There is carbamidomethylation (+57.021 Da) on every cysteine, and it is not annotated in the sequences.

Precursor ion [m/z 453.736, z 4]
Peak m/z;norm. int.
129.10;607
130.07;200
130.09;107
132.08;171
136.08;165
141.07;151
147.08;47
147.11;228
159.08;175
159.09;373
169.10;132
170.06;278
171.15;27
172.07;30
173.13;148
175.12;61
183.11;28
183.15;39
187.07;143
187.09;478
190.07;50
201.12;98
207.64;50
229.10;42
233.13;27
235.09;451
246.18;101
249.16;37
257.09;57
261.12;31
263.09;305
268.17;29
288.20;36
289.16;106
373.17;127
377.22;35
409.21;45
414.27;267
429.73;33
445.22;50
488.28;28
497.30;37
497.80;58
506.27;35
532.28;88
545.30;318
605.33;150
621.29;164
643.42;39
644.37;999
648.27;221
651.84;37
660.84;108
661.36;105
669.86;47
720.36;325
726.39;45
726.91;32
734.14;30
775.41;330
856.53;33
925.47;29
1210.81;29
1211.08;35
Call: WSSLETDHNVTKPAVK [0.99]
Modifications: none; Bonds covered: 9 of 15; Observed mass: 1810.915 Da; Order not shown by the fragments: W1-S3, T6-D7, N9-V10, T11-K12, P13-A14
Fragment ions: [(147.11, "y1+"), (246.18, "y2+"), (414.27, "y4+"), (207.64, "y4++"), (643.42, "y6+"), (856.53, "y8+"), (497.30, "y9++"), (605.33, "y11++"), (669.86, "y12++"), (726.39, "y13++"), (129.10, "y1-H2O+"), (130.09, "y1-NH3+"), (660.84, "y12-H2O++"), (159.09, "Imm-W")]

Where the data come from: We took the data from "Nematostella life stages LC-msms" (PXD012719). Sample: Nematostella vectensis. Proteins were cut into peptides with trypsin. The data come from Q Exactive. The software merged each recognised isotope cluster into one peak at charge 1.